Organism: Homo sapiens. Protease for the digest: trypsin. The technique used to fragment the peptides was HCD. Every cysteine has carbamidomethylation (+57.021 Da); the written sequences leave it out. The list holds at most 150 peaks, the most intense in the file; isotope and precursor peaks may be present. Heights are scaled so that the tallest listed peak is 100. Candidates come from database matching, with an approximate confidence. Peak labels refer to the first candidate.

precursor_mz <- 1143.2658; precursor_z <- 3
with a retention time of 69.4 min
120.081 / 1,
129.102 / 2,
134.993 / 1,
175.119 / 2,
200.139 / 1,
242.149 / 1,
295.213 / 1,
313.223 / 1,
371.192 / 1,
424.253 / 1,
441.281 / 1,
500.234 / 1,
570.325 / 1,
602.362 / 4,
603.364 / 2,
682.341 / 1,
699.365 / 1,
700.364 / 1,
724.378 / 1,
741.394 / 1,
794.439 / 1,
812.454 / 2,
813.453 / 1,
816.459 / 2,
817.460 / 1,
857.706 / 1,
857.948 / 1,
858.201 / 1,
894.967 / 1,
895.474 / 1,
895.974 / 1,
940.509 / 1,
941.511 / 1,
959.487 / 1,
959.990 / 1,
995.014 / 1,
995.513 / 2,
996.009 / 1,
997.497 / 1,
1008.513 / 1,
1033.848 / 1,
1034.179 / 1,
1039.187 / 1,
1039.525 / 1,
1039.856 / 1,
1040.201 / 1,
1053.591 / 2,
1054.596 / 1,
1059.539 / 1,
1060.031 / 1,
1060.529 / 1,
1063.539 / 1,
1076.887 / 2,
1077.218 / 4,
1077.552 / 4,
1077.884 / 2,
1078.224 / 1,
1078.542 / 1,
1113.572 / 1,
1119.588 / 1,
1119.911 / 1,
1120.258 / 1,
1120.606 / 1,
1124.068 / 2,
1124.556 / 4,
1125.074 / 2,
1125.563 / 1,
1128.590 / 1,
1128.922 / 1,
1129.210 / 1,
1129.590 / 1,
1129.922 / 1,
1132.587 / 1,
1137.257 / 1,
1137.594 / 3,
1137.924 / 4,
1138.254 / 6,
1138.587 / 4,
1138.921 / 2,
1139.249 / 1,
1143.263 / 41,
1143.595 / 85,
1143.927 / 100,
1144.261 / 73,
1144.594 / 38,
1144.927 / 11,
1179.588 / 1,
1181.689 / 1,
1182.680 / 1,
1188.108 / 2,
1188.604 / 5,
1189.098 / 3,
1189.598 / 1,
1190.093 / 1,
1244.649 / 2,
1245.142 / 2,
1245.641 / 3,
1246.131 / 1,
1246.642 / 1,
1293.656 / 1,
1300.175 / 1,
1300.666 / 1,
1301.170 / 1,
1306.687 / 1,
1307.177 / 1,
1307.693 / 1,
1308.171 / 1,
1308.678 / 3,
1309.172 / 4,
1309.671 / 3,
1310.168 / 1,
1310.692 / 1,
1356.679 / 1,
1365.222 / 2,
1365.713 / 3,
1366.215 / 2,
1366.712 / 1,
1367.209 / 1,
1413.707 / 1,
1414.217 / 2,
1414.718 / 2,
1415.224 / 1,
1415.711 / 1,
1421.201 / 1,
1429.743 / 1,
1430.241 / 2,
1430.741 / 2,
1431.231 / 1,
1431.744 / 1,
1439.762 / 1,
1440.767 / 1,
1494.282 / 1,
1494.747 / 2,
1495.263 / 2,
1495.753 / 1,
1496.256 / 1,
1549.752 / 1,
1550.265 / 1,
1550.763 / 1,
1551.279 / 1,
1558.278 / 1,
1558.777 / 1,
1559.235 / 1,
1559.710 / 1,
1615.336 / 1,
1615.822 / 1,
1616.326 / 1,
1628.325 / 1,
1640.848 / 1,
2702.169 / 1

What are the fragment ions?
175.119 y1+ +R, 602.362 y6+, 816.459 y8+ +VD, 724.378 y14++, 894.967 y17++ +NNL, 959.487 y18++ +E, 995.014 y19++ +A, 1059.539 y20++ +E, 1124.068 y21++ +E, 1188.108 y22++ +K, 1244.649 y23++ +L, 1308.678 y24++ +Q, 1365.222 y25++ +I, 1429.743 y26++ +E, 1494.282 y27++ +E, 1558.278 y28++ +Q, 1076.887 y29+++ +L, 1119.588 y30+++ +K, 200.139 b2+ +AK, 313.223 b3+ +L, 441.281 b4+ +Q, 570.325 b5+ +E, 699.365 b6+ +E, 812.454 b7+ +I, 940.509 b8+ +Q, 1053.591 b9+ +L, 1181.689 b10+ +K, 1439.762 b12+ +EE, 1306.687 b23++, 1413.707 b25++ +VD, 1179.588 y22-NH3++, 1300.175 y24-NH3++, 1356.679 y25-NH3++, 1421.201 y26-NH3++, 1549.752 y28-NH3++, 295.213 b3-H2O+, 424.253 b4-NH3+, 682.341 b6-NH3+, 794.439 b7-H2O+, 1137.257 prec-H2O+++, 1137.594 prec-NH3+++, 1143.263 prec+++, 242.149 int LQ, 371.192 int LQE, 500.234 int LQEE, 120.081 F immonium, 603.364 y6+ 13C, 700.364 b6+ 13C, 813.453 b7+ 13C, 817.460 y8+ 13C, 895.474 y17++ 13C, 895.974 y17++ 13C2, 941.511 b8+ 13C, 959.990 y18++ 13C, 995.513 y19++ 13C, 996.009 y19++ 13C2, 1054.596 b9+ 13C, 1060.031 y20++ 13C, 1060.529 y20++ 13C2, 1077.218 y29+++ 13C, 1077.552 y29+++ 13C2, 1077.884 y29+++ 13C3, 1137.924 prec-NH3+++ 13C, 1138.254 prec-NH3+++ 13C2, 1138.587 prec-NH3+++ 13C3, 1143.595 prec+++ 13C, 1143.927 prec+++ 13C2, 1144.261 prec+++ 13C3, 1188.604 y22++ 13C, 1189.098 y22++ 13C2, 1189.598 y22++ 13C3, 1245.142 y23++ 13C, 1245.641 y23++ 13C2, 1246.131 y23++ 13C3, 1300.666 y24-NH3++ 13C, 1301.170 y24-NH3++ 13C2, 1309.172 y24++ 13C, 1309.671 y24++ 13C2, 1310.168 y24++ 13C3, 1365.713 y25++ 13C, 1366.215 y25++ 13C2, 1366.712 y25++ 13C3, 1414.217 b25++ 13C, 1414.718 b25++ 13C2, 1415.224 b25++ 13C3, 1430.241 y26++ 13C, 1430.741 y26++ 13C2, 1431.231 y26++ 13C3, 1440.767 b12+ 13C, 1550.265 y28-NH3++ 13C, 1550.763 y28-NH3++ 13C2, 1558.777 y28++ 13C

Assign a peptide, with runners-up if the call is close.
{"AKLQEEIQLKEEAENNLAAFRADVDAATLAR": "99%"}